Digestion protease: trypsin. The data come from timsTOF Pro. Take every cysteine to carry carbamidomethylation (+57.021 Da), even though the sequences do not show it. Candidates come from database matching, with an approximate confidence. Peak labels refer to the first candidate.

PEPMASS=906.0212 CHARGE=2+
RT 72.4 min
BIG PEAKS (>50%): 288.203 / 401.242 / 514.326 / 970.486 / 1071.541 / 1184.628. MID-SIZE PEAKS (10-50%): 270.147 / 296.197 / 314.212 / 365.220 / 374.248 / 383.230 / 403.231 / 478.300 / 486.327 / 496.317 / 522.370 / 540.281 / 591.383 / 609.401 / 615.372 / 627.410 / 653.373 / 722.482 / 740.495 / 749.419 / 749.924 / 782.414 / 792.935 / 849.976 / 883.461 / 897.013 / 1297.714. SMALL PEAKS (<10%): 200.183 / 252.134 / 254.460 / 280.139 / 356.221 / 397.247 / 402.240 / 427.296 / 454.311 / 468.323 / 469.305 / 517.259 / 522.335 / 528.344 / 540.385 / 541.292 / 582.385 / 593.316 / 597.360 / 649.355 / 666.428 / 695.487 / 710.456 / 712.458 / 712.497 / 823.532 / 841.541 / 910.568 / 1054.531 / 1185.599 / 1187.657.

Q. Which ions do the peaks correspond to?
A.
* 288.203 = y2 +LR
* 403.231 = y3 +D
* 540.281 = y4 +H
* 653.373 = y5 +L
* 782.414 = y6 +E
* 883.461 = y7 +T
* 970.486 = y8 +S
* 1071.541 = y9 +T
* 1184.628 = y10 +L
* 1297.714 = y11 +L
* 649.355 = y11 2+
* 749.419 = y13 2+ +SI
* 792.935 = y14 2+ +S
* 314.212 = b3 +ILS
* 401.242 = b4 +S
* 514.326 = b5 +I
* 627.410 = b6 +L
* 740.495 = b7 +L
* 841.541 = b8 +T
* 1054.531 = y9-NH3
* 296.197 = b3-H2O
* 383.230 = b4-H2O
* 496.317 = b5-H2O
* 609.401 = b6-H2O
* 722.482 = b7-H2O
* 823.532 = b8-H2O
* 910.568 = b9-H2O
* 486.327 = a5
* 712.497 = a7
* 897.013 = precursor-H2O 2+
* 749.924 = y13 2+ iso1

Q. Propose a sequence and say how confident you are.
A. {"ILSSILLTSTELHDLR": "very high"}

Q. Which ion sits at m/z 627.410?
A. For m/z 627.410, the assignment is b6: the first 6 residues (ILSSIL), charge 1+.

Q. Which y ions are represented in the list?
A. y2, y3, y4, y5, y6, y7, y8, y9, y10, y11, y13 and y14.